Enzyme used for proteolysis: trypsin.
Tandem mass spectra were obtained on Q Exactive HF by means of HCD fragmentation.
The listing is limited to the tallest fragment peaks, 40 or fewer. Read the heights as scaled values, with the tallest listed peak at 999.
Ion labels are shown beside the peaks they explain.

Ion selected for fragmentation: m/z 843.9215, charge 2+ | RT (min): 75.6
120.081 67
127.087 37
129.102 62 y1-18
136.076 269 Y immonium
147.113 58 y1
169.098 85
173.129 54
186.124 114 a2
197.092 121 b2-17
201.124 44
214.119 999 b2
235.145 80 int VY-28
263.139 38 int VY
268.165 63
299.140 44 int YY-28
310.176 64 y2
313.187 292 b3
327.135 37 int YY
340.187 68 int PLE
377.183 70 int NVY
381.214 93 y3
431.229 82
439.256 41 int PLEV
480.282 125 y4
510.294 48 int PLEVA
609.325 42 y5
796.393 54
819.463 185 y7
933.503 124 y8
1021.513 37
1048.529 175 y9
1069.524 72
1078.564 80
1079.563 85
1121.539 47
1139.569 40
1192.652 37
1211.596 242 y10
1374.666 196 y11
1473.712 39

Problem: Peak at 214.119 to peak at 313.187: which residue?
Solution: Taking the difference yields 99.068, in agreement with valine (V), residue mass 99.068.

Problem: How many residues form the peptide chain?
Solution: Number of residues: 14.

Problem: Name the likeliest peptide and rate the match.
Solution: VNVYYDNPLEVAYK
Certainty: 99%

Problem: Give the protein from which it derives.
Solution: 1-(5-phosphoribosyl)-5-[(5-phosphoribosylamino)methylideneamino] imidazole-4-carboxamide isomerase (hisA, Q18C71), residues 25 to 38.

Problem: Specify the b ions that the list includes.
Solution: b2 and b3.